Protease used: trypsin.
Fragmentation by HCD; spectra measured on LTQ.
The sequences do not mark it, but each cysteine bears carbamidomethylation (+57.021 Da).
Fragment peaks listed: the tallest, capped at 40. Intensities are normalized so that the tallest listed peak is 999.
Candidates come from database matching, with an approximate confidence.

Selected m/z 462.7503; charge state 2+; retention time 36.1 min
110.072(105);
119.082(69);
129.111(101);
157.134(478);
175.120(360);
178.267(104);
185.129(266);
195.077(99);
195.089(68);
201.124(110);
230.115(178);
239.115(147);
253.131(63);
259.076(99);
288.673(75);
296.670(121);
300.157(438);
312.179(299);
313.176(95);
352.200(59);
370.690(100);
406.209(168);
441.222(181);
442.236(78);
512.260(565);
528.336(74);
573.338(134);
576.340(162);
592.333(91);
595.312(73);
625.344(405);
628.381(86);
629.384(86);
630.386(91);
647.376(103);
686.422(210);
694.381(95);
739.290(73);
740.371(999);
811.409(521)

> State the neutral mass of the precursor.
923.486 Da, the result of (m/z minus 1.00728) times 2.

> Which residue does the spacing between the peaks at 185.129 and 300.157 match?
gap=115.028; residue=aspartate (D); residue mass=115.027

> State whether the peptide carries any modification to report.
No, none to report.

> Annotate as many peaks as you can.
175.120 [y1] | 312.179 [y2] | 441.222 [y3] | 512.260 [y4] | 625.344 [y5] | 313.176 [y5 2+] | 740.371 [y6] | 370.690 [y6 2+] | 811.409 [y7] | 406.209 [y7 2+] | 185.129 [b2] | 300.157 [b3] | 595.312 [b6-H2O] | 157.134 [a2] | 110.072 [imm(H)]

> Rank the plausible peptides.
#1 LADLAEHR (prob. 0.99)

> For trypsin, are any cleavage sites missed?
No missed cleavages.

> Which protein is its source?
Probable transcriptional regulator protein, LysR family (RHE_PE00225, Q2K0L3), residues 191 to 198.

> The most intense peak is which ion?
That peak, m/z 740.371, is y6: the last 6 residues (DLAEHR), charge 1+.